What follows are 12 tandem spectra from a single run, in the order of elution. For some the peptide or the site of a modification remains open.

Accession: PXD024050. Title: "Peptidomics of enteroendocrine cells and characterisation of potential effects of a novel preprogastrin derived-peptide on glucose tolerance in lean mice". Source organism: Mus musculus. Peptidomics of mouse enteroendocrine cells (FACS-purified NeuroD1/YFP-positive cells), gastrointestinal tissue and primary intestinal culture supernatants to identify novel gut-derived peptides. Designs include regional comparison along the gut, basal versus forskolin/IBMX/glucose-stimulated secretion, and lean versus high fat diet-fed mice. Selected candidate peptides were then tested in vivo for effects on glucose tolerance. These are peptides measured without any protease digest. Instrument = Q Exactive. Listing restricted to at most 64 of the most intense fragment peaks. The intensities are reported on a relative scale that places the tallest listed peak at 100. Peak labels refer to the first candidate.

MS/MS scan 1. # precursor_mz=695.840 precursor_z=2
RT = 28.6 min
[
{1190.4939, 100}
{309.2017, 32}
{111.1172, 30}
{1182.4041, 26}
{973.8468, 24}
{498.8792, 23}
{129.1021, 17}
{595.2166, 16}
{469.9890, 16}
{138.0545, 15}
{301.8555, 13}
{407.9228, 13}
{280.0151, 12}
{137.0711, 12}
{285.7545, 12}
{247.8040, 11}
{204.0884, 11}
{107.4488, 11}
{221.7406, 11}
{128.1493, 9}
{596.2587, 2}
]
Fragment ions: none
ID: unknown
Measured neutral mass: 1389.665 Da

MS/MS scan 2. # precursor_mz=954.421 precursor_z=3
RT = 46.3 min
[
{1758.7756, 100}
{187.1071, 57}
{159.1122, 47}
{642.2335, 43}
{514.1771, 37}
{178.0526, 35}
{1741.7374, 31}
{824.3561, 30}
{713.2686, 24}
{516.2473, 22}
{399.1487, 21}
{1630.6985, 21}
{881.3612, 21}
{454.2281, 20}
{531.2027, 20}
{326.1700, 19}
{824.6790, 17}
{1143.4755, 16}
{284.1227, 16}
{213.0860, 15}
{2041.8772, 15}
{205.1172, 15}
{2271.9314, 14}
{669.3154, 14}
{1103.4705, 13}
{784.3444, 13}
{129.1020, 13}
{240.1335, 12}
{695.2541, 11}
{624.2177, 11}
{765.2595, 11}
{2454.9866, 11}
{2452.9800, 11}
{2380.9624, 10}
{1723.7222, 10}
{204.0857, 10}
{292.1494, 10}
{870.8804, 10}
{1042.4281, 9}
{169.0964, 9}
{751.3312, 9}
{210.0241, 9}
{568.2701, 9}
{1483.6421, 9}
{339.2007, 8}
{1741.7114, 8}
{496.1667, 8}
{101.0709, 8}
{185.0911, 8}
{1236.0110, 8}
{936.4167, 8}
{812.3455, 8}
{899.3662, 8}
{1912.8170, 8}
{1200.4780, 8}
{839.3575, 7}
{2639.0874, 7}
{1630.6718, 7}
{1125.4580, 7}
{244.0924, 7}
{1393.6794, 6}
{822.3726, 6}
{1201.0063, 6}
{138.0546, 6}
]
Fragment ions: none
ID: no peptide assigned
Measured neutral mass: 2860.241 Da

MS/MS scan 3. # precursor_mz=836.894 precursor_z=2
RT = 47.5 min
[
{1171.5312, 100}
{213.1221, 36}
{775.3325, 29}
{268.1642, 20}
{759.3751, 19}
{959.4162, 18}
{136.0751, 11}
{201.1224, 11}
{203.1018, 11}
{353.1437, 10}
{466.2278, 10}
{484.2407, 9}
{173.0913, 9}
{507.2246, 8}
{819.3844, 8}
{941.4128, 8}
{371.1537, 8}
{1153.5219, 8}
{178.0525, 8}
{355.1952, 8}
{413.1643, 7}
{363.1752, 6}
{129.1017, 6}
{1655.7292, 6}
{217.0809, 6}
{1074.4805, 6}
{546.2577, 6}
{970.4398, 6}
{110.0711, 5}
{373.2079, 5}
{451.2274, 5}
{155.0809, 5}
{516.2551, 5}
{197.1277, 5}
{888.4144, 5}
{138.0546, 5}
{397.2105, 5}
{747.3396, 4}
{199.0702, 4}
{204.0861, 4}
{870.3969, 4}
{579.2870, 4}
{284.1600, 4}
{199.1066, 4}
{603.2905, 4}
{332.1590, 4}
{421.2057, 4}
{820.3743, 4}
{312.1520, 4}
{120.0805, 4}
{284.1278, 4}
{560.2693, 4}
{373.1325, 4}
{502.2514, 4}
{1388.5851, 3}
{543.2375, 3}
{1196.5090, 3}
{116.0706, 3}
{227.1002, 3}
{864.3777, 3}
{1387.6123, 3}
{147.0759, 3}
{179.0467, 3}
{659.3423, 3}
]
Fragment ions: imm(H) 110.0711; y1 116.0706; b2-H2O 155.0809; b2 173.0913; SE-H2O internal 199.0702; EP-CO internal 199.1066; LS internal 201.1224; y2 213.1221; SE internal 217.0809; EP internal 227.1002; b3-H2O 268.1642; b4-H2O 355.1952; PQH internal 363.1752; SEPG internal 371.1537; b4 373.2079; y4 397.2105; EPGE internal 413.1643; b5-H2O 484.2407; b5 502.2514; y5-H2O 516.2551; y7 759.3751; y8-H2O 870.3969; y8 888.4144; y10 1074.4805; y11-H2O 1153.5219; y11 1171.5312; y13 1387.6123
ID: ATLSEPGEEPQHPSPP (0.99)
Theoretical neutral mass: 1671.7740 Da; Intensity explained: 57%; Backbone bonds with an ion: 10 of 15; Source protein: Protein phosphatase 1 regulatory subunit 1B (Ppp1r1b, Q60829); Protein's organism: Mus musculus; Measured neutral mass: 1671.773 Da; Stretches of unproven order: A1-T2, G7-E8, P10-H12, P13-S14

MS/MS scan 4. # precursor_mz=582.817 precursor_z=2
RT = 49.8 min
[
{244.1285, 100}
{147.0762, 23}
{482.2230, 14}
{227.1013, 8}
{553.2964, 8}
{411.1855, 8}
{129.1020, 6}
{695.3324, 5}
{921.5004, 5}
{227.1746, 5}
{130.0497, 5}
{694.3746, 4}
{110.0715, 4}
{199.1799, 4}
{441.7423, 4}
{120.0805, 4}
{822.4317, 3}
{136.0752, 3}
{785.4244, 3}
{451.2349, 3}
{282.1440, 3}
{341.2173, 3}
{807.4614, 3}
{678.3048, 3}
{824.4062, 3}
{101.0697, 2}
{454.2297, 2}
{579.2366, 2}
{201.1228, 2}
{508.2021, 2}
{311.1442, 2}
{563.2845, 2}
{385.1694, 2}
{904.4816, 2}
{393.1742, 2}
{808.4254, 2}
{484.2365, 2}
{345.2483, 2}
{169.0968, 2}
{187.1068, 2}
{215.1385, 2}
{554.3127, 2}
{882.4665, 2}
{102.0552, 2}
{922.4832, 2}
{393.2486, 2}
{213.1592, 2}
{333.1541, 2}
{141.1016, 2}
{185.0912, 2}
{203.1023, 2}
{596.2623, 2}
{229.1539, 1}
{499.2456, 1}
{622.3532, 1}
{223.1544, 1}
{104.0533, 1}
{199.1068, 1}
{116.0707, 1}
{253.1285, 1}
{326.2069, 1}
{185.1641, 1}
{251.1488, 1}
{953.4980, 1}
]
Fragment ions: imm(Q) 101.0697; imm(E) 102.0552; y1-NH3 130.0497; y1 147.0762; PS internal 185.0912; a2 199.1799; y2-NH3 227.1013; b2 227.1746; y2 244.1285; PPS internal 282.1440; b3 341.2173; PSEA internal 385.1694; PPSE internal 411.1855; PPSEA internal 482.2230; PSEAV internal 484.2365; b6 622.3532; b8 822.4317; y8 824.4062; b9-NH3 904.4816; b9 921.5004
ID: ILNPPSEAVPQ (0.90)
Theoretical neutral mass: 1163.6186 Da; Intensity explained: 65%; Backbone bonds with an ion: 6 of 10; Source protein: BPI fold-containing family A member 2 (Bpifa2, P07743); Protein's organism: Mus musculus; Measured neutral mass: 1163.619 Da; Stretches of unproven order: P4-S6, E7-A8

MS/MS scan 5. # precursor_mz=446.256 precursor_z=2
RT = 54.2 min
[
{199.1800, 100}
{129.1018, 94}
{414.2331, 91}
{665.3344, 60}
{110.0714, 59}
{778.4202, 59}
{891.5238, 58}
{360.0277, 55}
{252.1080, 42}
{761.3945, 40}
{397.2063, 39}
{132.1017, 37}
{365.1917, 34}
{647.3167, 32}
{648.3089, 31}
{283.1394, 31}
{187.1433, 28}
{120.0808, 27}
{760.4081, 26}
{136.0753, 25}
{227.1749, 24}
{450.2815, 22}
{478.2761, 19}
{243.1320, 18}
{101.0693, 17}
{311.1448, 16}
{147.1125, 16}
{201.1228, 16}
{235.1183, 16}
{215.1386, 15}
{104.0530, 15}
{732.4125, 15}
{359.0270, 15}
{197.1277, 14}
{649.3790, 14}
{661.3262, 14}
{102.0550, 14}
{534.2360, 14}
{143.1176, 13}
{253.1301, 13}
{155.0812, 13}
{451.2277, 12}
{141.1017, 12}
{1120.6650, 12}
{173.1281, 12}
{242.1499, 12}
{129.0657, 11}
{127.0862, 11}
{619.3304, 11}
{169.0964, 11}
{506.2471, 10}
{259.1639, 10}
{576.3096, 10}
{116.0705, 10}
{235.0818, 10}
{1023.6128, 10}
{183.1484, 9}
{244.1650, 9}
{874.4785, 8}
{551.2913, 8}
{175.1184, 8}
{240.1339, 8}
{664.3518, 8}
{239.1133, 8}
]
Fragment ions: imm(Q) 101.0693; imm(H) 110.0714; y1 132.1017; a2 199.1800; b2 227.1749; y2-H2O 242.1499; y2-NH3 243.1320; PGQ internal 283.1394; LNH internal 365.1917; y4-NH3 397.2063; y4 414.2331; a4 450.2815; b4 478.2761; y5 551.2913; y6-NH3 648.3089; y6 665.3344; a7 732.4125; b7 760.4081; y7-NH3 761.3945; y7 778.4202
ID: ILNHPGQI (0.95)
Theoretical neutral mass: 890.4974 Da; Intensity explained: 49%; Backbone bonds with an ion: 5 of 7; Measured neutral mass: 890.497 Da; Stretches of unproven order: P5-Q7

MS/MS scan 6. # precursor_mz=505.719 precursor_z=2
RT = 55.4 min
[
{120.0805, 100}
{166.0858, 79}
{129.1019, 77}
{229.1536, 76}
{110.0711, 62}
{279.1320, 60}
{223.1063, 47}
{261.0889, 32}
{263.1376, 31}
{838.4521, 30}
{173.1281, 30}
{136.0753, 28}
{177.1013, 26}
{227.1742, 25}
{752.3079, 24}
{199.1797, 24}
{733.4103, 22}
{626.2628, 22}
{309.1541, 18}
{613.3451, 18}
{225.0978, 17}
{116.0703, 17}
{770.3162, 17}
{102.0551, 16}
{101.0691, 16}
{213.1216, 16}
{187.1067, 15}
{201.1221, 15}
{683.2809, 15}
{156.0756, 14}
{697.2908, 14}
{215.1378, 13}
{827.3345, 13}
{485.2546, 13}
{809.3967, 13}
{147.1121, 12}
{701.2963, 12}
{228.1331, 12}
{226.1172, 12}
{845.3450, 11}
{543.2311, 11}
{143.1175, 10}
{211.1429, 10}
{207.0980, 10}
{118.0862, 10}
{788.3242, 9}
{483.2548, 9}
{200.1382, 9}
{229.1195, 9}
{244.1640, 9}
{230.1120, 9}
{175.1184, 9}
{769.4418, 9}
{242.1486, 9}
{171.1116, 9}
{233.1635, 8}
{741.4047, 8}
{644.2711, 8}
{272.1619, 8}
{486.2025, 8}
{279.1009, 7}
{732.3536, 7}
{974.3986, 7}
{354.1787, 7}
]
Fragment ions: imm(H) 110.0711; imm(F) 120.0805; y1 166.0858; y2 223.1063; b2 225.0978; b5 486.2025; b6 543.2311; b7-H2O 626.2628; b7 644.2711; b8-H2O 683.2809; b8 701.2963; b9-H2O 770.3162; b9 788.3242; b10-H2O 827.3345; b10 845.3450
ID: HSFGGGTGSGF (0.98)
Theoretical neutral mass: 1009.4254 Da; Intensity explained: 33%; Backbone bonds with an ion: 7 of 10; Measured neutral mass: 1009.423 Da; Stretches of unproven order: H1-S2, F3-G5

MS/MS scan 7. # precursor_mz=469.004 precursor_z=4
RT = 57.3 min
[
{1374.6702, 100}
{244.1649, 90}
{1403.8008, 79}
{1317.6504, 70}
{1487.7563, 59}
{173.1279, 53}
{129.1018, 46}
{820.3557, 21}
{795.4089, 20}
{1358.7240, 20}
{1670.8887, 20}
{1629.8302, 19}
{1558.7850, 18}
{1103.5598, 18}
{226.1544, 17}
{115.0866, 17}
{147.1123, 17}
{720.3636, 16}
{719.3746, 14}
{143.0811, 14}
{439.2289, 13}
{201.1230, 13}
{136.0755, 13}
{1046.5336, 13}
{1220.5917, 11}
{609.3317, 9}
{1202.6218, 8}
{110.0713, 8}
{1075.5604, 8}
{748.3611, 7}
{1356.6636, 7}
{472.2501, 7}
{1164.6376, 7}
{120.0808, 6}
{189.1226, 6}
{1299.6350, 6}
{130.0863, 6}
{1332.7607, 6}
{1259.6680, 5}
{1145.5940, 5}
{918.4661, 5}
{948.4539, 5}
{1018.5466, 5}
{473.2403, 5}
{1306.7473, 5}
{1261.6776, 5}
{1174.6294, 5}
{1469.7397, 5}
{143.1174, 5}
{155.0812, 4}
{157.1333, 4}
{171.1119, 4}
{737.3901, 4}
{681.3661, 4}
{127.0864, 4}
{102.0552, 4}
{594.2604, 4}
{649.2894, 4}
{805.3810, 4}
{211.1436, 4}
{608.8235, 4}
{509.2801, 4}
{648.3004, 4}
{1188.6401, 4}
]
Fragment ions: imm(E) 102.0552; imm(H) 110.0713; a2 115.0866; y1-H2O 129.1018; y1-NH3 130.0863; b2 143.0811; y1 147.1123; y2-H2O 226.1544; y2 244.1649; y10-H2O 948.4539; b13 1164.6376; b15 1358.7240; b18 1629.8302
ID: AALGPGSKKPEGAGHVGDPK (0.90)
Theoretical neutral mass: 1871.9854 Da; Intensity explained: 27%; Backbone bonds with an ion: 5 of 19; Measured neutral mass: 1871.987 Da; Stretches of unproven order: L3-A13, G14-H15, V16-D18

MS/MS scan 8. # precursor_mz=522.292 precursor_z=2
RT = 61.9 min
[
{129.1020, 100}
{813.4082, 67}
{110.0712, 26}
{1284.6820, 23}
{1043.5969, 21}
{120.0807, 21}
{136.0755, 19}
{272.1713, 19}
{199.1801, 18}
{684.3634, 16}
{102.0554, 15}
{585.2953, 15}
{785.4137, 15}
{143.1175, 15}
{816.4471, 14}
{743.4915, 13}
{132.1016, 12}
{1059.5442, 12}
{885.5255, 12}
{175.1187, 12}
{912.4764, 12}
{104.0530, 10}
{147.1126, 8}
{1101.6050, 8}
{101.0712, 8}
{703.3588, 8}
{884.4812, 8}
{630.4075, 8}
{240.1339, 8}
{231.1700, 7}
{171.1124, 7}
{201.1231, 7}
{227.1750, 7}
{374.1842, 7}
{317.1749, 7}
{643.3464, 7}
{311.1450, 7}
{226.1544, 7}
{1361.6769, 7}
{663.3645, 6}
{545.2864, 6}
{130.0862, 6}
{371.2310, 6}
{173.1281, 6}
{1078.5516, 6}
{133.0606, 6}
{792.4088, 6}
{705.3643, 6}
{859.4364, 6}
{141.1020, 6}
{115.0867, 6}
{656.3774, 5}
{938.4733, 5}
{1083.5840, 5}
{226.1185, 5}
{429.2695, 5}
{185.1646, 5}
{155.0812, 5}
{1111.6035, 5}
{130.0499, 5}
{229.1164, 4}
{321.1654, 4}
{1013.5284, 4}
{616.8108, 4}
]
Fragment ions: none
ID: no confident match
Measured neutral mass: 1042.569 Da

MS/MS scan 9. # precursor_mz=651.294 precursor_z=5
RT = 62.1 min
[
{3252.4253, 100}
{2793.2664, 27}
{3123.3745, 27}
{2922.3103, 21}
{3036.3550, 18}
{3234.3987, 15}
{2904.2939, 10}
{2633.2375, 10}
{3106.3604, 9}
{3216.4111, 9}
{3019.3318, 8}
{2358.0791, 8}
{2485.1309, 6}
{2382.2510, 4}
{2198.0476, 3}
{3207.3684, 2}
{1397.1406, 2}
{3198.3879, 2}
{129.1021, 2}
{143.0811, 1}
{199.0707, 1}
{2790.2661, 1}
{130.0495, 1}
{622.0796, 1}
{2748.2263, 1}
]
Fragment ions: none
ID: no peptide assigned
Measured neutral mass: 3251.434 Da

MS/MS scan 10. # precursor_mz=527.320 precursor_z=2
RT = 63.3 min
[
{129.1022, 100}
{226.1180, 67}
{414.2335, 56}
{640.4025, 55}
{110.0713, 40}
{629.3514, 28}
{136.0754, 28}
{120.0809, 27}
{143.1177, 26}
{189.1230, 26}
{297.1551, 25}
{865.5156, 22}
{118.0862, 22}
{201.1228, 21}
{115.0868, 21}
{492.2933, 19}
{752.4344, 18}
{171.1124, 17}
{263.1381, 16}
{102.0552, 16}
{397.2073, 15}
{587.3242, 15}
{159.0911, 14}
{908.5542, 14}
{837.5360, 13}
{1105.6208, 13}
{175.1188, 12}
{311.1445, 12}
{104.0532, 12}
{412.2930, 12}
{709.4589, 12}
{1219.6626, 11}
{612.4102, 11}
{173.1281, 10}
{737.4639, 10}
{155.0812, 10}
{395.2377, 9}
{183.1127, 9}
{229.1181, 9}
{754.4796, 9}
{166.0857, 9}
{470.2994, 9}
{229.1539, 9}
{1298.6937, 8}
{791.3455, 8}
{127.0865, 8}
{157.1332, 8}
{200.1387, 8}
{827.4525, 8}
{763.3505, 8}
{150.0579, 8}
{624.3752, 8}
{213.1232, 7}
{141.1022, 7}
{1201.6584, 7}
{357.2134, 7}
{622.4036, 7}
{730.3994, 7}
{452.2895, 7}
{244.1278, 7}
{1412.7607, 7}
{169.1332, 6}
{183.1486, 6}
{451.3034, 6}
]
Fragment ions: none
ID: unassigned
Measured neutral mass: 1052.625 Da

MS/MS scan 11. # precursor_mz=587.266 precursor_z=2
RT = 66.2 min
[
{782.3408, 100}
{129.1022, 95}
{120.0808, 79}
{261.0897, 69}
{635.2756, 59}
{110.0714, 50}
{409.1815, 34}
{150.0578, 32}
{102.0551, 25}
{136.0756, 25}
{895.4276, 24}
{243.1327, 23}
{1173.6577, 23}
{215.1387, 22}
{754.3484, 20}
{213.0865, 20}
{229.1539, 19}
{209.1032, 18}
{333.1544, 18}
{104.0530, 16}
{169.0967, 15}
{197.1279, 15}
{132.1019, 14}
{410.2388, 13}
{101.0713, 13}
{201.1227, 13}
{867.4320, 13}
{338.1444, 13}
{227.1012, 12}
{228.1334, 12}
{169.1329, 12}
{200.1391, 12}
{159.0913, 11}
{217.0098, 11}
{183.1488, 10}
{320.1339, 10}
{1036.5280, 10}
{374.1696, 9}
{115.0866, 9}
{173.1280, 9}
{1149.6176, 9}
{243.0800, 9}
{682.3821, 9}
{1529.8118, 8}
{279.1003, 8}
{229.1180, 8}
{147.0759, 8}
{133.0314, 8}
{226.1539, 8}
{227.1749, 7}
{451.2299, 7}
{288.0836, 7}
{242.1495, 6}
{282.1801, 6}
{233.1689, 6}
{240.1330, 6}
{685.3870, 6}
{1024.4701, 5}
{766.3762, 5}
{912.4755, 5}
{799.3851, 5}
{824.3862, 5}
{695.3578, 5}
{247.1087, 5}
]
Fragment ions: imm(E) 102.0551; imm(M) 104.0530; imm(H) 110.0714; imm(F) 120.0808; y1 150.0578; AP internal 169.0967; b2 209.1032; IE-CO internal 215.1387; PE internal 227.1012; IE internal 243.1327; y2-H2O 261.0897; y2 279.1003; b3-H2O 320.1339; b3 338.1444; y3-H2O 374.1696; b4 409.1815; b6 635.2756; a7 754.3484; b7 782.3408; a8 867.4320; b8 895.4276; b9 1024.4701
ID: HAEAPEFIEM (0.98)
Theoretical neutral mass: 1172.5172 Da; Intensity explained: 56%; Backbone bonds with an ion: 7 of 9; Source protein: ATP synthase F(1) complex catalytic subunit beta, mitochondrial (Atp5f1b, P56480); Protein's organism: Mus musculus; Measured neutral mass: 1172.517 Da; Stretches of unproven order: H1-A2, P5-E6

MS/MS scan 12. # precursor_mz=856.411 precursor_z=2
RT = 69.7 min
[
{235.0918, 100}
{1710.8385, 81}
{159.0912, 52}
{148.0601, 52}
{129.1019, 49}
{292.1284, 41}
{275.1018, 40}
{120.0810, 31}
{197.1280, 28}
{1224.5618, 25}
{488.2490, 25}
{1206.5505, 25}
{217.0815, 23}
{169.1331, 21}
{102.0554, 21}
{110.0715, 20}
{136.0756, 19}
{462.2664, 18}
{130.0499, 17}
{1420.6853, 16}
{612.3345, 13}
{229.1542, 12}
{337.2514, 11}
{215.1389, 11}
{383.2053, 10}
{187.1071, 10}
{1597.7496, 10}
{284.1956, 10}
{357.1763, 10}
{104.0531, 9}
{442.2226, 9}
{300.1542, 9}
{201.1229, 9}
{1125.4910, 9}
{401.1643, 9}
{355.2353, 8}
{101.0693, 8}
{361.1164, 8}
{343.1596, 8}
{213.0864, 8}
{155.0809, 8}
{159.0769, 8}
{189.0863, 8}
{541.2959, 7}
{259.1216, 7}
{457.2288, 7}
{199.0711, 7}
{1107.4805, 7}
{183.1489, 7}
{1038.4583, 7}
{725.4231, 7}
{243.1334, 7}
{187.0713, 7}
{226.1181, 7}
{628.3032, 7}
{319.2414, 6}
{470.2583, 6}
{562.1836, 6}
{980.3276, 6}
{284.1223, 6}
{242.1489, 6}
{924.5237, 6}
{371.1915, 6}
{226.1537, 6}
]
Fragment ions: imm(E) 102.0554; imm(H) 110.0715; imm(W) 159.0912; y2 292.1284; LGE internal 300.1542; SSVP internal 371.1915; PVW internal 383.2053; y4 488.2490; b10 1038.4583; b11-H2O 1107.4805; b11 1125.4910; b12-H2O 1206.5505; b12 1224.5618; b14 1420.6853
ID: GWVLGEHGDSSVPVWS (0.85) / something unlisted (0.15)
Theoretical neutral mass: 1710.8002 Da; Intensity explained: 26%; Backbone bonds with an ion: 4 of 15; Measured neutral mass: 1710.807 Da; Stretches of unproven order: G1-S10, P13-V14, W15-S16